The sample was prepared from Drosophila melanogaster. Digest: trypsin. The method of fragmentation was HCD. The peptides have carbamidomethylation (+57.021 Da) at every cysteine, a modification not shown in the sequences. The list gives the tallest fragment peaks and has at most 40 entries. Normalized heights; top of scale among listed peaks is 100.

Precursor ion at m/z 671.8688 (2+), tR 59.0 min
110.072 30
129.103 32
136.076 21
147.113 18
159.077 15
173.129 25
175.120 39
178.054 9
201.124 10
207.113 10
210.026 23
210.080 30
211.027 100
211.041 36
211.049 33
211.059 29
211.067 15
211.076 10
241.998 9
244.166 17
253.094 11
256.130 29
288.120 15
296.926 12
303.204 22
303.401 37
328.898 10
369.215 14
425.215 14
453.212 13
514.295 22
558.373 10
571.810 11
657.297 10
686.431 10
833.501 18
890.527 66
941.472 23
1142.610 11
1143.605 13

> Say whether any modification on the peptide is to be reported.
No, there is none to report.

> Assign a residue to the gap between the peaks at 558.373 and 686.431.
The spacing comes out at 128.058. That corresponds to glutamine (Q), residue mass 128.059.

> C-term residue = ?
Arginine, written R.

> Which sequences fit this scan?
TVDHGFQGVVKR - near certain, 99%

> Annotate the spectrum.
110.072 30 imm(H)
129.103 32 ?
136.076 21 ?
147.113 18 ?
159.077 15 ?
173.129 25 a2
175.120 39 y1
178.054 9 ?
201.124 10 b2
207.113 10 ?
210.026 23 ?
210.080 30 ?
211.027 100 ?
211.041 36 ?
211.049 33 ?
211.059 29 ?
211.067 15 ?
211.076 10 ?
241.998 9 ?
244.166 17 ?
253.094 11 ?
256.130 29 ?
288.120 15 ?
296.926 12 ?
303.204 22 ?
303.401 37 ?
328.898 10 ?
369.215 14 ?
425.215 14 a4
453.212 13 b4
514.295 22 y9(2+)
558.373 10 y5
571.810 11 y10(2+)
657.297 10 b6
686.431 10 y6
833.501 18 y7
890.527 66 y8
941.472 23 ?
1142.610 11 y10
1143.605 13 y10+i

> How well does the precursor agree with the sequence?
We calculate m/z 671.8649, so the error is +5.7 ppm.

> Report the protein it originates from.
Large ribosomal subunit protein uL3m (mRpL3, Q9VXQ0), residues 223 to 234.

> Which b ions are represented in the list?
b2, b4 and b6.

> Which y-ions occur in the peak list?
y1, y5, y6, y7, y8, y9 and y10.